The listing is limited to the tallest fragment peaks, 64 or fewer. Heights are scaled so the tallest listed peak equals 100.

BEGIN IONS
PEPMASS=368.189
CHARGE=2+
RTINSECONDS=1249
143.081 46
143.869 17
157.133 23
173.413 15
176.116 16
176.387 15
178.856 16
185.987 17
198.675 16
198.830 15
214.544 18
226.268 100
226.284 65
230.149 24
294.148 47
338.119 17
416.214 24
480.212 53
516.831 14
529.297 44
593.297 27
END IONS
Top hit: AALADM[+15.9949]K (fairly confident, 95%)
Theoretical neutral mass: 734.3633 Da
Intensity explained: 42%
Organism: Chlamydomonas reinhardtii
Observed mass: 734.363 Da
Residues the ladder does not order: A4-D5, M6-K7
Annotation: [(143.081, "b2"), (230.149, "y2-CH4SO"), (294.148, "y2"), (416.214, "y4-CH4SO"), (480.212, "y4"), (529.297, "y5-CH4SO"), (593.297, "y5")]

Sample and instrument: The study's record names Synechocystis sp. PCC 6803 and Chlamydomonas reinhardtii. The sample: extract: co-immunoprecipitation eluate, in-gel trypsin digest. Protein digestion was performed with trypsin. Method used for fragmentation: HCD.